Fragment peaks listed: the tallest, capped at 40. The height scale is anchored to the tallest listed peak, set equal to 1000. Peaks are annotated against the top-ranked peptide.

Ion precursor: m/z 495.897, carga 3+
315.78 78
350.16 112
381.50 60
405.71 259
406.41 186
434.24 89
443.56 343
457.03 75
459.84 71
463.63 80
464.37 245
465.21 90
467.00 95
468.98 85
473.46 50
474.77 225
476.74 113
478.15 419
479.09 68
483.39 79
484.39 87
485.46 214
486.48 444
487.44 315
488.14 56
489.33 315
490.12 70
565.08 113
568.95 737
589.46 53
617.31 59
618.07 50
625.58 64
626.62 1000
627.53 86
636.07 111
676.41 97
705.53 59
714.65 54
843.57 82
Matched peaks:
| m/z | ion |
|---|---|
| 405.71 | y7++ |
| 463.63 | y8++ +D |
| 568.95 | y10++ +PN |
| 626.62 | y11++ +D |
| 467.00 | y12+++ +M[Oxidation] |
| 350.16 | b3 +SM[Oxidation]D |
| 676.41 | b6 +PND |
| 617.31 | y11-H2O++ |
Possible identities:
#1 SM[Oxidation]DPNDPANQKPR (prob. 90%)
Mods: oxidation on M2
Calculated monoisotopic mass: 1484.6678 Da
Share of listed intensity explained: 35%
Observed mass: 1484.669 Da
Residues the ladder does not order: P4-N5, P7-R13

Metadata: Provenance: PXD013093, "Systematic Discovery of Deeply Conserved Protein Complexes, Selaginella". Organism of origin: Selaginella moellendorffii. The sample: run type: fraction series; material: green tissue; extract: native protein extract, size exclusion chromatography; fraction: SEC fraction 20. Digestion protease: trypsin. Run on Orbitrap Fusion Lumos. Expect fragment mass errors of up to 0.5 m/z.